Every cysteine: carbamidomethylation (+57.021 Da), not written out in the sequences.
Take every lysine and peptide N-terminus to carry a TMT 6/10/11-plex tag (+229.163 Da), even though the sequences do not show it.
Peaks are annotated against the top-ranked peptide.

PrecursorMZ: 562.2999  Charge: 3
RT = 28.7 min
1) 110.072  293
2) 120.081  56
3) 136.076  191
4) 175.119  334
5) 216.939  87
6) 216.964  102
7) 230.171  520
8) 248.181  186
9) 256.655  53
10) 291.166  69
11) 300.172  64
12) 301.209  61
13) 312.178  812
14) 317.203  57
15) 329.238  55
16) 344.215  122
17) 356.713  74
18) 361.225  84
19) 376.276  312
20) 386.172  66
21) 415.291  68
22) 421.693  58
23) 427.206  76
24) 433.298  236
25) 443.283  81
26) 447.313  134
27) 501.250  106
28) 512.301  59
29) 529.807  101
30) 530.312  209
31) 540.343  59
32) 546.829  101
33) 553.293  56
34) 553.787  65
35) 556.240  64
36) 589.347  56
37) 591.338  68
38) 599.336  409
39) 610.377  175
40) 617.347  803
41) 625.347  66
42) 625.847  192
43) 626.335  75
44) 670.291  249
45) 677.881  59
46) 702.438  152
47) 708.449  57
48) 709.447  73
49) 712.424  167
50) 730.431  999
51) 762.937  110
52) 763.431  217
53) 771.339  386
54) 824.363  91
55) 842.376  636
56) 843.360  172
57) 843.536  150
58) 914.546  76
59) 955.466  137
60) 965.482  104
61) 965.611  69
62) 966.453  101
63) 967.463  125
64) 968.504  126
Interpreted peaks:
mz,ion
110.072,imm(H)
175.119,y_1
230.171,intact tag
312.178,y_2
344.215,b_1
386.172,y_6^2
415.291,a_2
421.693,y_7^2
427.206,y_3
443.283,b_2
512.301,b_3-H2O
530.312,b_3
599.336,b_4-H2O
617.347,b_4
670.291,y_5
702.438,a_5
712.424,b_5-H2O
730.431,b_5
771.339,y_6
824.363,y_7-H2O
842.376,y_7
914.546,b_7
955.466,y_8
Sequence: NVSSLIATNEDHR
Chance of being right: 99%
Modifications: only the fixed ones; Species: Rattus norvegicus; Measured neutral mass: 1683.878 Da; Stretches of unproven order: N9-E10

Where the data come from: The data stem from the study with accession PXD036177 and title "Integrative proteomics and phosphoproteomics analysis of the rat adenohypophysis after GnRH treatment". The sample was prepared from Rattus norvegicus. The proteins underwent trypsin digestion. Note that the data were acquired on Q Exactive HF with HCD fragmentation.